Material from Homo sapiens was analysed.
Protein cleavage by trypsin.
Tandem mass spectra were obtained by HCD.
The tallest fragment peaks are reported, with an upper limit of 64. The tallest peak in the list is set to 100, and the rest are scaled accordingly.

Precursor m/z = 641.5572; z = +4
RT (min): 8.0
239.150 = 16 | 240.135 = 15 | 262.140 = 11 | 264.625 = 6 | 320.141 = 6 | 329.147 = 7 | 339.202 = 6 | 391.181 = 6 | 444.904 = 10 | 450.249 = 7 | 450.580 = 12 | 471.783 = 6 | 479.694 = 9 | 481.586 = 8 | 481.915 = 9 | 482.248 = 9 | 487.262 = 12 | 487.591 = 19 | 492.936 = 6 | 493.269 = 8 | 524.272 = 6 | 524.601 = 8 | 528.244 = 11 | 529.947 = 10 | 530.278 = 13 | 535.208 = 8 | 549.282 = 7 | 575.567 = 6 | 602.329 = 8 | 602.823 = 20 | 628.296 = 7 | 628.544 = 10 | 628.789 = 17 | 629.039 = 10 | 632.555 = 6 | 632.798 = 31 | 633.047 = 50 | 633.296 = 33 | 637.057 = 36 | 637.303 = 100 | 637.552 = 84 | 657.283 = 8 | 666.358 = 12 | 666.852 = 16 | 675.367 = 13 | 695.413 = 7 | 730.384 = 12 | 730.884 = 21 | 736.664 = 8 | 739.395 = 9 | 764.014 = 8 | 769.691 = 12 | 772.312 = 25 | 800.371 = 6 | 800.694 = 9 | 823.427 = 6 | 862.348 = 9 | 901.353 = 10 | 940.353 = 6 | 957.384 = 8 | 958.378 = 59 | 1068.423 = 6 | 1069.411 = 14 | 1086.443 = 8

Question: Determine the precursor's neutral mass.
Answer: Applying (m/z − 1.00728) × 4 yields 2562.200 Da.

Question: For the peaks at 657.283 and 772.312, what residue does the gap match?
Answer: Between the peaks lies a gap of 115.029, matching aspartate (D), for which the residue mass is 115.027.

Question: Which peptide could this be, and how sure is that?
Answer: QKVEKVKHEDQQQGEDEHQ(+0.98)DK (almost certain, 99%)

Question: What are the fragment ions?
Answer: 239.15 [b2-H2O]; 240.14 [b2-NH3]; 262.14 [y2]; 264.63 [y4++]; 320.14 [y5-H2O++]; 329.15 [y5++]; 339.20 [b3-NH3]; 391.18 [y3]; 450.58 [b11+++]; 479.69 [y8++]; 493.27 [b12+++]; 528.24 [y4]; 535.21 [y9-NH3++]; 602.33 [b10-H2O++]; 602.82 [b10-NH3++]; 637.06 [precursor-H2O++++]; 637.30 [precursor-NH3++++]; 637.55 [precursor-NH3++++ isotope]; 657.28 [y5]; 666.36 [b11-H2O++]; 666.85 [b11-NH3++]; 675.37 [b11++]; 695.41 [b6-NH3]; 730.38 [b12-H2O++]; 730.88 [b12-NH3++]; 736.66 [y18+++]; 739.40 [b12++]; 769.69 [y19+++]; 772.31 [y6]; 823.43 [b14-NH3++]; 862.35 [y14++]; 901.35 [y7]; 958.38 [y8]; 1068.42 [y9-H2O]; 1069.41 [y9-NH3]; 1086.44 [y9]